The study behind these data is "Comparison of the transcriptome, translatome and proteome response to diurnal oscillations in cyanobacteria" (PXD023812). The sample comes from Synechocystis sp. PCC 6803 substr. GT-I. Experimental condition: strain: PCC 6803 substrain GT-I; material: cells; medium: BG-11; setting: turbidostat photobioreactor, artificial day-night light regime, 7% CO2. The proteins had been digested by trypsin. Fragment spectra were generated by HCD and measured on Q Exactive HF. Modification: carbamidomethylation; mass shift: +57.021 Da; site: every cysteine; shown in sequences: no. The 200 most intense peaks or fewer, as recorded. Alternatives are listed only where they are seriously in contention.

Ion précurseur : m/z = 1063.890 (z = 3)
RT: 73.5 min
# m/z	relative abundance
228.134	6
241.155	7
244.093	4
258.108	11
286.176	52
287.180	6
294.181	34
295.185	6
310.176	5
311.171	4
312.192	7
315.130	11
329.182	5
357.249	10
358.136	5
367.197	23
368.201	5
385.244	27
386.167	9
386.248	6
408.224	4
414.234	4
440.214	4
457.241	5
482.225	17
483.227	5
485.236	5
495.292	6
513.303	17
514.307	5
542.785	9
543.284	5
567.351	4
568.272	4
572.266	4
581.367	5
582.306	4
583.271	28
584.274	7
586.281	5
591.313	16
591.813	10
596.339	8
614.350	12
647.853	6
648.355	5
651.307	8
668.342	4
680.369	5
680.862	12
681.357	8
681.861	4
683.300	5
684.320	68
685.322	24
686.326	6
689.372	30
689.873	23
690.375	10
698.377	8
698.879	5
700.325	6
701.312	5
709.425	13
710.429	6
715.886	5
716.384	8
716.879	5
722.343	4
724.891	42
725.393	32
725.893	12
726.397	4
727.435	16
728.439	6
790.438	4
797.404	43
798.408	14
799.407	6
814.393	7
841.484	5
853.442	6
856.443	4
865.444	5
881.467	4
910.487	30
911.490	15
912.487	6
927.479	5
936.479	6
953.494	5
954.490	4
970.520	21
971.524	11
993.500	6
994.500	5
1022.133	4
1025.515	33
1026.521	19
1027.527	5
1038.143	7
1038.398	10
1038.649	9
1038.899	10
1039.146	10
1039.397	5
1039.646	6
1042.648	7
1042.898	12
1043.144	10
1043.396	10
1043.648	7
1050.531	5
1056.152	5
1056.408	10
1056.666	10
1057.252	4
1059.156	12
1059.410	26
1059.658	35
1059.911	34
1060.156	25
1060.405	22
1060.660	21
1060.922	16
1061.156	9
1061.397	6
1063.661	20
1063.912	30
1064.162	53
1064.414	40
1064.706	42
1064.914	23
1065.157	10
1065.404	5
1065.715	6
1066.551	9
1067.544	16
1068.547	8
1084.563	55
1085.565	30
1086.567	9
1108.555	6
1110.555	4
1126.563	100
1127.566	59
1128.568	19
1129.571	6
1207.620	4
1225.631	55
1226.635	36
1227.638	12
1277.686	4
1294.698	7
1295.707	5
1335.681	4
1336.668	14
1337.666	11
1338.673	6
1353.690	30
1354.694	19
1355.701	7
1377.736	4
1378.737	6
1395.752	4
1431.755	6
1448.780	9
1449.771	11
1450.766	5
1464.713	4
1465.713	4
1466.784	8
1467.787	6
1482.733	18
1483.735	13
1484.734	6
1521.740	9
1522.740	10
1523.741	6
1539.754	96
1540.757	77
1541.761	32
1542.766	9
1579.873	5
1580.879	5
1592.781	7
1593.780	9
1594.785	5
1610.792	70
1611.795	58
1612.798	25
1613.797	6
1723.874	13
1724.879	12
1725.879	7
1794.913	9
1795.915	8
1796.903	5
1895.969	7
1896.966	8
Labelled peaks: 310.176 y2, 367.197 y3, 482.225 y4, 583.271 y5, 684.320 y6, 797.404 y7, 910.487 y8, 1025.515 y9, 1126.563 y10, 1225.631 y11, 1353.690 y12, 1482.733 y13, 1539.754 y14, 1610.792 y15, 1723.874 y16, 1794.913 y17, 1895.969 y18, 286.176 b3, 385.244 b4, 513.303 b5, 614.350 b6, 727.435 b7, 841.484 b8, 970.520 b9, 1084.563 b10, 1294.698 b12, 1395.752 b13, 1466.784 b14, 1579.873 b15, 1108.555 y10-H2O, 1207.620 y11-H2O, 1335.681 y12-H2O, 1336.668 y12-NH3, 668.342 y12-H2O++, 1464.713 y13-H2O, 1465.713 y13-NH3, 1521.740 y14-H2O, 1522.740 y14-NH3, 1592.781 y15-H2O, 853.442 y16-H2O++, 495.292 b5-H2O, 596.339 b6-H2O, 709.425 b7-H2O, 953.494 b9-NH3, 1066.551 b10-H2O, 1067.544 b10-NH3, 1377.736 b13-H2O, 1448.780 b14-H2O, 1449.771 b14-NH3, 357.249 a4, 228.134 int VQ, 244.093 int NE, 258.108 int EQ, 294.181 int PLT-H2O, 311.171 int VQT-H2O, 312.192 int PLT, 315.130 int GEQ, 329.182 int VQT, 358.136 int NEN, 386.167 int AGEQ, 457.241 int QTLN, 567.351 int PLTAIA, 287.180 b3 M+1, 295.185 int PLT-H2O M+1, 368.201 y3 M+1, 386.248 b4 M+1, 483.227 y4 M+1, 514.307 b5 M+1, 584.274 y5 M+1, 685.322 y6 M+1, 686.326 y6 M+2, 710.429 b7-H2O M+1, 728.439 b7 M+1, 798.408 y7 M+1, 799.407 y7 M+2, 911.490 y8 M+1, 912.487 y8 M+2, 954.490 b9-NH3 M+1, 971.524 b9 M+1, 1026.521 y9 M+1, 1027.527 y9 M+2, 1068.547 b10-NH3 M+1, 1085.565 b10 M+1, 1086.567 b10 M+2, 1127.566 y10 M+1, 1128.568 y10 M+2, 1129.571 y10 M+3, 1226.635 y11 M+1, 1227.638 y11 M+2, 1295.707 b12 M+1, 1337.666 y12-NH3 M+1, 1338.673 y12-NH3 M+2, 1354.694 y12 M+1, 1355.701 y12 M+2, 1378.737 b13-H2O M+1, 1450.766 b14-NH3 M+1, 1467.787 b14 M+1, 1483.735 y13 M+1, 1484.734 y13 M+2, 1523.741 y14-NH3 M+1, 1540.757 y14 M+1, 1541.761 y14 M+2, 1542.766 y14 M+3, 1580.879 b15 M+1, 1593.780 y15-H2O M+1, 1594.785 y15-H2O M+2, 1611.795 y15 M+1, 1612.798 y15 M+2, 1613.797 y15 M+3, 1724.879 y16 M+1, 1725.879 y16 M+2, 1795.915 y17 M+1, 1896.966 y18 M+1
Match: TALVQTLNENPLTAIAGEQVTDLLTTDGYK (prob. 0.99)
Modified residues: none
Molecular formula: C139H229N35O50
Calculated monoisotopic mass: 3188.6453 Da
Share of listed intensity explained: 65%
Bonds covered: 25 of 29
Neutral mass: 3188.648 Da
Residues whose order the peaks leave open: T1-L3, P11-L12, Y29-K30